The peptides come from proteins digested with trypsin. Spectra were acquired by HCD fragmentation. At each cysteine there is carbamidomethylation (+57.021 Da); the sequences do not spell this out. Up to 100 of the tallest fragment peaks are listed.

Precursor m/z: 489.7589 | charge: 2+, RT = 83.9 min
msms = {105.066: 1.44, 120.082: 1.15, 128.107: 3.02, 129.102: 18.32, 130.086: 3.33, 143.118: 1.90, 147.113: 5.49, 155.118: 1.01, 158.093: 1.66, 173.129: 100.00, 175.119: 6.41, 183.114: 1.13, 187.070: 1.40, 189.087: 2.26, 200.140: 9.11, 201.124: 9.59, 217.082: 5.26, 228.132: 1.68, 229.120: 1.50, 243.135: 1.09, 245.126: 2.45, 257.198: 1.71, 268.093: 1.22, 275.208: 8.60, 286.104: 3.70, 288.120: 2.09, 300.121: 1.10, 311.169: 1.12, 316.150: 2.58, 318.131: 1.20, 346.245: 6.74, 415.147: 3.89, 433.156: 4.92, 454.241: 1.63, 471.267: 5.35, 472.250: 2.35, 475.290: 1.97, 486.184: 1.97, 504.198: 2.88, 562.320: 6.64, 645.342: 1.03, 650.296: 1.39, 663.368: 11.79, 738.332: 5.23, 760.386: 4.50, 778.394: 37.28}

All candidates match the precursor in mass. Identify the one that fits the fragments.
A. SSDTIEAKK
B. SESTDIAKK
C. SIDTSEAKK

Answer: C (SIDTSEAKK). b and y ions matched in the spectrum: 4 for A, 4 for B and 9 for C.

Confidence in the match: very high, 99%
Interpreted peaks:
- y1-18, 129.10
- y1-17, 130.09
- y1, 147.11
- a2, 173.13
- b2-18, 183.11
- internal-TS, 189.09
- internal-AK, 200.14
- b2, 201.12
- internal-DT, 217.08
- internal-ID, 229.12
- y2-18, 257.20
- y2, 275.21
- internal-SEA, 288.12
- internal-TSE-18, 300.12
- b3, 316.15
- internal-TSE, 318.13
- y3, 346.25
- internal-DTSE, 433.16
- y4, 475.29
- y5, 562.32
- y6, 663.37
- y7-18, 760.39
- y7, 778.39